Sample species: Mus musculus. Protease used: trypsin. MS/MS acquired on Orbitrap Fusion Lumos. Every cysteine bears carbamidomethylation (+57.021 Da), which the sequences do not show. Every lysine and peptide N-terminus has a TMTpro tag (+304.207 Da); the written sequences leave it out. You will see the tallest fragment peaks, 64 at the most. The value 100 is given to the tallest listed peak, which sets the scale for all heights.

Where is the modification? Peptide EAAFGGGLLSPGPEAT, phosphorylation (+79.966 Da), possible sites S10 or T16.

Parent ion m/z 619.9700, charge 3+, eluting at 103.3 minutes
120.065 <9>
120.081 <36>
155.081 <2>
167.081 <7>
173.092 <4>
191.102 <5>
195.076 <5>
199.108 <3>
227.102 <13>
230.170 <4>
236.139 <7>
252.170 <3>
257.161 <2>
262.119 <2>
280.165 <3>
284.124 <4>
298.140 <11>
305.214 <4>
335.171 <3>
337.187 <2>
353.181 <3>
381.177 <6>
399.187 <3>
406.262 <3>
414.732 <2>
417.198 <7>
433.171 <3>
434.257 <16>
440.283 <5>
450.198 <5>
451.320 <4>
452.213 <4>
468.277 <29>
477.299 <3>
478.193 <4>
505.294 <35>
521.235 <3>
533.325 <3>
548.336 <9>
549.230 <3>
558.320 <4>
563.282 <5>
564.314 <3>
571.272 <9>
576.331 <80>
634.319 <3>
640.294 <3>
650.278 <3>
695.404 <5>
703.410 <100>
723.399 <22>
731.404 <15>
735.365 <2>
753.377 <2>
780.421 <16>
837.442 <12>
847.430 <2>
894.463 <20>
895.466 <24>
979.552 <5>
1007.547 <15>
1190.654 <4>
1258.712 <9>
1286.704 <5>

For y1 at 120.065, y4 at 417.198 and y6 at 571.272, S10 gives a match and placement on T16 gives none. The modification sits at S10, so the peptide is EAAFGGGLLS(+79.97)PGPEAT.

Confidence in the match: 99%
Fragment matches:
120.065,y1
191.102,y2
417.198,y4
571.272,y6
434.257,b1
505.294,b2
576.331,b3
723.399,b4
780.421,b5
837.442,b6
894.463,b7
1007.547,b8
173.092,y2-H2O
399.187,y4-H2O
640.294,y7-H3PO4
753.377,y8-H3PO4
558.320,b3-H2O
1286.704,b11-H3PO4
406.262,a1
477.299,a2
548.336,a3
695.404,a4
979.552,a8
155.081,internal PG
199.108,internal PE-CO
227.102,internal PE
262.119,internal FGG
284.124,internal GPE
298.140,internal PEA
381.177,internal PGPE
452.213,internal PGPEA
120.081,immonium F
305.214,tag ion